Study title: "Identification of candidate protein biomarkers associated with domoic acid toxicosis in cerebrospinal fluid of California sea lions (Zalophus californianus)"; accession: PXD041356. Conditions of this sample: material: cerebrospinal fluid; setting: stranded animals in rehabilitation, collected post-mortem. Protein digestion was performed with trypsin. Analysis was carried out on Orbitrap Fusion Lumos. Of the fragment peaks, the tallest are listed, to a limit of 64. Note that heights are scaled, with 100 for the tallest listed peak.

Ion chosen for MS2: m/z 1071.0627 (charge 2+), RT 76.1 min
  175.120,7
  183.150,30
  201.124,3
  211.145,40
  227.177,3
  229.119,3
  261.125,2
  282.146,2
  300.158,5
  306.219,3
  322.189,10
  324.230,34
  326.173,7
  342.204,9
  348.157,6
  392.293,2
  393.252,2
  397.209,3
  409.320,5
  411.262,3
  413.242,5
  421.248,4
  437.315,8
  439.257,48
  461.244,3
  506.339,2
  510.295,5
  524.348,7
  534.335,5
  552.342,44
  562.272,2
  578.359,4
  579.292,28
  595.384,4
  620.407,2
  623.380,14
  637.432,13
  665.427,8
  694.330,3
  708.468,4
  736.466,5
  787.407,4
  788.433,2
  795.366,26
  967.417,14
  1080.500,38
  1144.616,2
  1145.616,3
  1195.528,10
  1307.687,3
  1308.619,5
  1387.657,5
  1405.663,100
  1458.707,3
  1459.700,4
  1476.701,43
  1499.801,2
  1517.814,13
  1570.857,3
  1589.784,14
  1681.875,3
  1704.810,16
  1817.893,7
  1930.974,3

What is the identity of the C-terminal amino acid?
R, that is, arginine.

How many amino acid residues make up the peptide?
It has 19 residues.

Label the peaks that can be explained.
175.12 -> y1 | 183.15 -> a2 | 201.12 -> int. LD-28 | 211.15 -> b2 | 227.18 -> int. IL | 229.12 -> int. LD | 300.16 -> int. DIA | 306.22 -> b3-18 | 322.19 -> y2 | 324.23 -> b3 | 326.17 -> int. PLD | 342.20 -> int. ILD | 397.21 -> int. DIAP | 409.32 -> a4 | 413.24 -> int. LDIA | 437.32 -> b4 | 439.26 -> int. PILD | 524.35 -> a5 | 534.34 -> b5-18 | 552.34 -> b5 | 579.29 -> y4 | 623.38 -> int. PILDIA | 637.43 -> a6 | 665.43 -> b6 | 694.33 -> y12-18^2 | 708.47 -> a7 | 736.47 -> b7 | 795.37 -> y6 | 967.42 -> y8 | 1080.50 -> y9 | 1195.53 -> y10 | 1308.62 -> y11 | 1387.66 -> y12-18 | 1405.66 -> y12 | 1476.70 -> y13 | 1589.78 -> y14 | 1704.81 -> y15 | 1817.89 -> y16 | 1930.97 -> y17

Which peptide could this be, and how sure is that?
LPILDIAPLDIGDTDQEFR
How sure: high

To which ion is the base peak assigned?
m/z: 1405.663 | Ion: y12 | Description: the last 12 residues (PLDIGDTDQEFR), charge 1+

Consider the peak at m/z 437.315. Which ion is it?
mz=437.315; ion=b4; description=the first 4 residues (LPIL), charge 1+